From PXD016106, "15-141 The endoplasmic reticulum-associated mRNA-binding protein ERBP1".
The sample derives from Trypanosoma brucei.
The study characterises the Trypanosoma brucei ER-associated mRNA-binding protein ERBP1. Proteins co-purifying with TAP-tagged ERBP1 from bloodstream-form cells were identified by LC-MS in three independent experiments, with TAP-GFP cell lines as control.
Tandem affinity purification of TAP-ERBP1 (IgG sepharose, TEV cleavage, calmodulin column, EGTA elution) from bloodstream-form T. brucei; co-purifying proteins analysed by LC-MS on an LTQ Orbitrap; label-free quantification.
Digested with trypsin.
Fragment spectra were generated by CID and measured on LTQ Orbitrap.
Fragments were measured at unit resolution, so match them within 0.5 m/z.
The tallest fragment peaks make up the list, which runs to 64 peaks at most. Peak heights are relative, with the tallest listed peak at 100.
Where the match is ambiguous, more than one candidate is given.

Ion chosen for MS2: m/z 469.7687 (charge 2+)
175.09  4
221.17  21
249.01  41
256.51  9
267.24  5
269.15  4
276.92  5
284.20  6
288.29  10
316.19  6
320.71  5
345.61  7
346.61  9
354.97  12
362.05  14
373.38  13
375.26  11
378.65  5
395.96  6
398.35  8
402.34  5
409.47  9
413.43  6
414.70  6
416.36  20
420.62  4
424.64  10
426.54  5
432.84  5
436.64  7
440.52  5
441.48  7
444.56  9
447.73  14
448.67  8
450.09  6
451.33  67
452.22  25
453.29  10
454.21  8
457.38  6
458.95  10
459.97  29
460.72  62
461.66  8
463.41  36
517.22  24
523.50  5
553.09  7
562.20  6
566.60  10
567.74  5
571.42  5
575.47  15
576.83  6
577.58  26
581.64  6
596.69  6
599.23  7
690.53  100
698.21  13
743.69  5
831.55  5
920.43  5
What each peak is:
- 175.09: y1
- 221.17: a2
- 249.01: b2
- 288.29: y2
- 362.05: b3
- 375.26: y3
- 460.72: parent-H2O^2
- 463.41: b4
- 577.58: y5
- 690.53: y6
Putative IDs:
  TFLTTSLR (prob. 95%)
Monoisotopic mass: 937.5233 Da
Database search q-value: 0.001
Protein's organism: Trypanosoma brucei
Precursor neutral mass: 937.523 Da
Order not shown by the fragments: T1-F2